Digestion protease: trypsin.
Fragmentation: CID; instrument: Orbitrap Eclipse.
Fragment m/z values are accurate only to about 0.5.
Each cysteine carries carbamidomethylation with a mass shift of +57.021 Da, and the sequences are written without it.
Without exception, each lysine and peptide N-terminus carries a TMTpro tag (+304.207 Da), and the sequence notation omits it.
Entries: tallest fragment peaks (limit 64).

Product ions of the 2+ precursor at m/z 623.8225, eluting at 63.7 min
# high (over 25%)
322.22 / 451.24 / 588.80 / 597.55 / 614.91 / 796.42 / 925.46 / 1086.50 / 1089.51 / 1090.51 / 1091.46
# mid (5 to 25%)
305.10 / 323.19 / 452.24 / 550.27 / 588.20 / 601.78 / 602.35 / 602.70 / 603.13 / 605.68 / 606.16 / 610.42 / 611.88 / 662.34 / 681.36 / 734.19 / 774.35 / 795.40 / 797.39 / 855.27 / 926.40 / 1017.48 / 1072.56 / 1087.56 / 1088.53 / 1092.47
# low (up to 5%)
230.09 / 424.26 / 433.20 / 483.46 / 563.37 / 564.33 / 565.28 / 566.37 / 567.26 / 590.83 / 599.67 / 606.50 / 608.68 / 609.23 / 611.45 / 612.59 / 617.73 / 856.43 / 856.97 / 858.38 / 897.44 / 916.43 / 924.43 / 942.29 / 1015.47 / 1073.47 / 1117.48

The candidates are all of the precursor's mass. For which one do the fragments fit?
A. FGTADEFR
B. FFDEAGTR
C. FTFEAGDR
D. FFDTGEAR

FGTADEFR, choice A.

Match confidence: confident
Labelled peaks: 305.10 -> y2-NH3 | 322.22 -> y2 | 424.26 -> a1 | 433.20 -> y3-H2O | 451.24 -> y3 | 610.42 -> b3 | 611.45 -> b3 13C | 614.91 -> precursor-H2O++ | 681.36 -> b4 | 795.40 -> y7 | 796.42 -> b5 | 797.39 -> b5 13C | 897.44 -> a6 | 925.46 -> b6 | 926.40 -> b6 13C | 1072.56 -> b7 | 1073.47 -> b7 13C